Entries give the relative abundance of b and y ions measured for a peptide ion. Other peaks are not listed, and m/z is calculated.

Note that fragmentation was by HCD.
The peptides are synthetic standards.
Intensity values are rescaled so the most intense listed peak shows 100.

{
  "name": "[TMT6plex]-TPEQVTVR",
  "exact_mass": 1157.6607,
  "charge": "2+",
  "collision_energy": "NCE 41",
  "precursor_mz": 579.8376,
  "msms": [[175.12, 86, "y1"], [274.19, 10, "y2"], [331.22, 68, "b1"], [375.24, 9, "y3"], [414.73, 3, "y7++"], [474.30, 8, "y4"], [557.31, 42, "b3"], [602.36, 30, "y5"], [685.37, 63, "b4"], [731.40, 8, "y6"], [784.44, 29, "b5"], [828.46, 100, "y7"], [885.49, 28, "b6"], [984.56, 9, "b7"]]
}

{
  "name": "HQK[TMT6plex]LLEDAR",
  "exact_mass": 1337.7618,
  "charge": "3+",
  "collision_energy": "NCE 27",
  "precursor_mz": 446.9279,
  "msms": [[175.12, 7, "y1"], [246.16, 91, "y2"], [266.12, 18, "b2"], [312.19, 18, "b3++"], [361.18, 2, "y3"], [368.74, 20, "b4++"], [425.28, 17, "b5++"], [489.80, 7, "b6++"], [490.23, 10, "y4"], [537.33, 62, "y7++"], [547.31, 100, "b7++"], [582.83, 3, "b8++"], [601.36, 69, "y8++"], [603.31, 9, "y5"], [716.39, 10, "y6"]]
}

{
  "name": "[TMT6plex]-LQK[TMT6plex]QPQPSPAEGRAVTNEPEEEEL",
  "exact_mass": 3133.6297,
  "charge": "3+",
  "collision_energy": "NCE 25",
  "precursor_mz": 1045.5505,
  "msms": [[343.25, 5, "b1"], [414.79, 6, "b3++"], [478.82, 23, "b4++"], [519.23, 3, "y4"], [527.34, 4, "b5++"], [591.37, 100, "b6++"], [683.42, 42, "b8++"], [745.33, 33, "y6"], [767.46, 5, "b10++"], [831.98, 20, "b11++"], [874.37, 4, "y7"], [885.41, 4, "y16++"], [938.54, 5, "b13++"], [956.63, 5, "b4"], [974.06, 4, "b14++"], [977.46, 9, "y18++"], [1023.60, 19, "b15++"], [1074.12, 6, "b16++"], [1089.46, 6, "y9"], [1090.01, 6, "y20++"], [1131.14, 7, "b17++"], [1181.74, 9, "b6"], [1195.66, 45, "b18++"], [1373.23, 8, "b21++"], [1472.69, 8, "y13"]]
}

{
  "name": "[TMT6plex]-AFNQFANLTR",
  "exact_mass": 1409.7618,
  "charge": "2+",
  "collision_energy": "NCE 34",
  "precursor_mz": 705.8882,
  "msms": [[175.12, 100, "y1"], [276.17, 16, "y2"], [301.21, 95, "b1"], [389.25, 11, "y3"], [448.28, 32, "b2"], [503.29, 8, "y4"], [562.32, 26, "b3"], [574.33, 15, "y5"], [690.38, 60, "b4"], [721.40, 16, "y6"], [837.45, 20, "b5"], [849.46, 10, "y7"], [908.48, 19, "b6"], [963.50, 17, "y8"], [1022.53, 25, "b7"], [1110.57, 26, "y9"], [1135.61, 9, "b8"], [1236.66, 10, "b9"]]
}

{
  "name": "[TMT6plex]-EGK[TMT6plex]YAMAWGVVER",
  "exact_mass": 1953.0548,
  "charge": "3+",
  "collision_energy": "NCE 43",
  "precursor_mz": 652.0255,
  "msms": [[175.12, 100, "y1"], [202.12, 1, "y3++"], [304.16, 8, "y2"], [359.21, 22, "b1"], [387.25, 11, "b3++"], [403.23, 8, "y3"], [416.23, 6, "b2"], [468.78, 16, "b4++"], [502.30, 3, "y4"], [504.30, 37, "b5++"], [559.32, 14, "y5"], [569.82, 36, "b6++"], [605.34, 39, "b7++"], [698.38, 9, "b8++"], [726.89, 29, "b9++"], [745.40, 9, "y6"], [773.49, 2, "b3"], [776.42, 3, "b10++"], [798.43, 4, "y12++"], [816.44, 9, "y7"], [890.48, 2, "b12++"], [936.56, 2, "b4"], [947.48, 6, "y8"], [1007.59, 2, "b5"], [1018.51, 7, "y9"], [1138.63, 2, "b6"], [1181.58, 5, "y10"], [1209.67, 2, "b7"]]
}

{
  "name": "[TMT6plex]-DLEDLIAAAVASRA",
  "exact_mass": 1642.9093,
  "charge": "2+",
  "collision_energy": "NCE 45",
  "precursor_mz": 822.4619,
  "msms": [[246.16, 5, "y2"], [333.19, 8, "y3"], [345.20, 67, "b1"], [404.23, 6, "y4"], [458.28, 15, "b2"], [503.29, 7, "y5"], [574.33, 8, "y6"], [587.32, 16, "b3"], [645.37, 9, "y7"], [702.35, 100, "b4"], [716.40, 8, "y8"], [815.43, 71, "b5"], [829.49, 6, "y9"], [928.52, 15, "b6"], [942.57, 22, "y10"], [999.56, 11, "b7"], [1057.60, 5, "y11"], [1070.59, 5, "b8"], [1141.63, 3, "b9"], [1186.64, 3, "y12"], [1299.73, 7, "y13"]]
}

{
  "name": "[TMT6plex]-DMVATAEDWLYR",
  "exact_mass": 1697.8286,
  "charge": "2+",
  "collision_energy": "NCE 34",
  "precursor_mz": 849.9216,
  "msms": [[175.12, 36, "y1"], [338.18, 7, "y2"], [345.20, 50, "b1"], [476.24, 36, "b2"], [575.31, 36, "b3"], [637.35, 100, "y4"], [646.34, 21, "b4"], [747.39, 14, "b5"], [752.37, 14, "y5"], [818.43, 7, "b6"], [947.47, 7, "b7"], [1053.50, 7, "y8"], [1062.50, 50, "b8"], [1124.54, 14, "y9"], [1354.65, 7, "y11"]]
}

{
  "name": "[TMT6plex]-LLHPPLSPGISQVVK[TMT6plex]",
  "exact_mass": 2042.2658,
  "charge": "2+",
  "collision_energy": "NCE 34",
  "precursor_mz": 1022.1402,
  "msms": [[343.25, 72, "b1"], [376.28, 49, "y1"], [456.34, 100, "b2"], [475.34, 23, "y2"], [528.83, 7, "y8++"], [574.41, 12, "y3"], [593.40, 89, "b3"], [671.41, 2, "b11++"], [690.45, 5, "b4"], [702.47, 8, "y4"], [725.95, 60, "y12++"], [735.44, 3, "b12++"], [789.50, 22, "y5"], [794.47, 5, "y13++"], [900.59, 5, "b6"], [959.61, 6, "y7"], [987.62, 3, "b7"], [1056.66, 49, "y8"], [1143.69, 18, "y9"], [1256.78, 6, "y10"], [1353.83, 25, "y11"], [1450.88, 81, "y12"], [1568.94, 3, "b13"], [1587.94, 5, "y13"]]
}

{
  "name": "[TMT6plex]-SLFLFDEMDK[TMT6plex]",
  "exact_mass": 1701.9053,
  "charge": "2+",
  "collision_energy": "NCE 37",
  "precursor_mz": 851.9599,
  "msms": [[317.20, 57, "b1"], [376.28, 100, "y1"], [430.29, 62, "b2"], [491.30, 19, "y2"], [577.35, 85, "b3"], [622.34, 23, "y3"], [690.44, 50, "b4"], [751.39, 47, "y4"], [837.51, 19, "b5"], [866.41, 29, "y5"], [952.53, 52, "b6"], [1013.48, 39, "y6"], [1081.58, 19, "b7"], [1126.57, 26, "y7"], [1212.62, 6, "b8"], [1273.63, 21, "y8"], [1327.64, 25, "b9"], [1386.72, 10, "y9"]]
}

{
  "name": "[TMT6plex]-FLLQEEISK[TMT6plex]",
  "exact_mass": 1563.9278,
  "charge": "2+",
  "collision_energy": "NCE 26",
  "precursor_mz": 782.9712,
  "msms": [[377.24, 100, "b1"], [463.31, 50, "y2"], [490.32, 100, "b2"], [576.39, 50, "y3"], [603.41, 100, "b3"], [705.43, 50, "y4"], [731.47, 50, "b4"], [834.48, 50, "y5"], [860.51, 50, "b5"], [962.54, 100, "y6"], [989.55, 50, "b6"], [1075.62, 100, "y7"], [1188.70, 50, "y8"]]
}